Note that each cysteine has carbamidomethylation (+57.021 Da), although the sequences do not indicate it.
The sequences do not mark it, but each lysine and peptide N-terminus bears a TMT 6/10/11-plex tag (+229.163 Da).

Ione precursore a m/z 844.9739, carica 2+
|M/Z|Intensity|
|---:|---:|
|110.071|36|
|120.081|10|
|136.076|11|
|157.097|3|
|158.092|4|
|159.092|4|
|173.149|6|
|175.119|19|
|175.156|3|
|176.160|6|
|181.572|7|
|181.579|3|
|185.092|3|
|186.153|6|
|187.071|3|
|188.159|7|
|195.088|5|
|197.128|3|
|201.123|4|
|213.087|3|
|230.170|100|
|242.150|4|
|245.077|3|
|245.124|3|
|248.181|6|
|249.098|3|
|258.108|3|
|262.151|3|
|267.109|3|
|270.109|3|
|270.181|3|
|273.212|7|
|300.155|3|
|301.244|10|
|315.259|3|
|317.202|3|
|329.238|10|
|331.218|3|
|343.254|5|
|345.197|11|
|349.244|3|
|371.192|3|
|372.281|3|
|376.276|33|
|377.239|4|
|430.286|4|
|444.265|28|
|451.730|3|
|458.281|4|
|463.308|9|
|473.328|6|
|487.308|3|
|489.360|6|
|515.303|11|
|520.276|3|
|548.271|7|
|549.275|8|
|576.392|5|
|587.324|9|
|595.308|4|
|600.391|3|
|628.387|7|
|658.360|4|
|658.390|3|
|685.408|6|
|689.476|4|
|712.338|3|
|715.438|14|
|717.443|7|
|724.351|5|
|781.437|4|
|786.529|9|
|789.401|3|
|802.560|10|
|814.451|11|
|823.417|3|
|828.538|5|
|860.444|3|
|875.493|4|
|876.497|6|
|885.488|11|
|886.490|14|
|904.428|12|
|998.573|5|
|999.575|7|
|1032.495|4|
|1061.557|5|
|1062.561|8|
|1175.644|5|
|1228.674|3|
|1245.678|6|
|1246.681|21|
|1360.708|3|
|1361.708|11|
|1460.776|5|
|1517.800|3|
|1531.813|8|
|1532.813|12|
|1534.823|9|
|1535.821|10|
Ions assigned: 158.092 -> y1-NH3 | 175.119 -> y1 | 230.170 -> cleaved tag | 242.150 -> int(ALG) | 245.124 -> y2-NH3 | 258.108 -> int(GEA) | 262.151 -> y2 | 300.155 -> int(DAL) | 301.244 -> a1 | 329.238 -> b1 | 371.192 -> int(ALGE) | 444.265 -> b2 | 487.308 -> a3 | 515.303 -> b3 | 600.391 -> a4 | 628.387 -> b4 | 685.408 -> b5 | 814.451 -> b6 | 875.493 -> y8 | 885.488 -> b7 | 998.573 -> b8 | 1061.557 -> y10 | 1245.678 -> y12 | 1360.708 -> y13
Rank 1: VDALGEALQTTVSR - 99%
Mods: only the fixed ones
Intensity explained: 35%
Bonds covered: 10 of 13
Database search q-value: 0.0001
Source protein: Ubiquitin-associated and SH3 domain-containing protein B (Ubash3b, Q8BGG7)
Protein positions: 129-142

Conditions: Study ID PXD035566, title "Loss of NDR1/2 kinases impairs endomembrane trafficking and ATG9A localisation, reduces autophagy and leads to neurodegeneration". Species of origin: Mus musculus. The sample: strain: C57BL/6J background; material: hippocampus; time: postnatal day 20; extract: total proteome (phospho-enrichment flow-through), high-pH reversed-phase fraction; tmt mix: 5 control and 5 Ndr1/2 double knockout hippocampi; fraction: high-pH fraction 4. Digestion protease: trypsin. Instrument: Orbitrap Eclipse (fragmentation by HCD).